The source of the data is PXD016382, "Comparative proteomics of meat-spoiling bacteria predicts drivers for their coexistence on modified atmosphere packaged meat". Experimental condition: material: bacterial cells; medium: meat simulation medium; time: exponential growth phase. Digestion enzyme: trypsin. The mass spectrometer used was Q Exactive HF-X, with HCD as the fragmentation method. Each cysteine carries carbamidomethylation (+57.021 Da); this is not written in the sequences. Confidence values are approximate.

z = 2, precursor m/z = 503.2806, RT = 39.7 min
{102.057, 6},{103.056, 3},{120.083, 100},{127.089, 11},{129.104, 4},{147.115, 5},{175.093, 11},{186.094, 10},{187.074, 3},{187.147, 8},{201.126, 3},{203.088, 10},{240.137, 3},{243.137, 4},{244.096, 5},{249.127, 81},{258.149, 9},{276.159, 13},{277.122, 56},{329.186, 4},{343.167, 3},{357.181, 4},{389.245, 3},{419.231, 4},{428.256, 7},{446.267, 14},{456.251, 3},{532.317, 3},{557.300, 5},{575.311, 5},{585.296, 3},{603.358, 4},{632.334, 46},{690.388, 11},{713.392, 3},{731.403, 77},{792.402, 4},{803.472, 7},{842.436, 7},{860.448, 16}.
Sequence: AMLSAISNAK (90%)
Modified residues: none; Monoisotopic mass: 1004.5325 Da; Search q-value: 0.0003; From protein: ATP-dependent DNA helicase (pcrA, A0A2X0S2N2); Residues: 143-152; Neutral mass: 1004.547 Da; Order not shown by the fragments: A1-M2, S7-A9
Peak annotations:
* 175.093 = a2
* 690.388 = y7
* 203.088 = b2
* 258.149 = y5-NH3++
* 803.472 = y8
* 147.115 = y1
* 129.104 = y1-H2O
* 419.231 = y4
* 603.358 = y6
* 532.317 = y5
* 201.126 = y2-NH3
Likely co-fragmented peptide: FEVGEGIEK (2+, m/z 504.26): y2 276.159, b2 277.122, y3 389.245, y4 446.267, y5 575.311, y6 632.334, y7 731.403, y8 860.448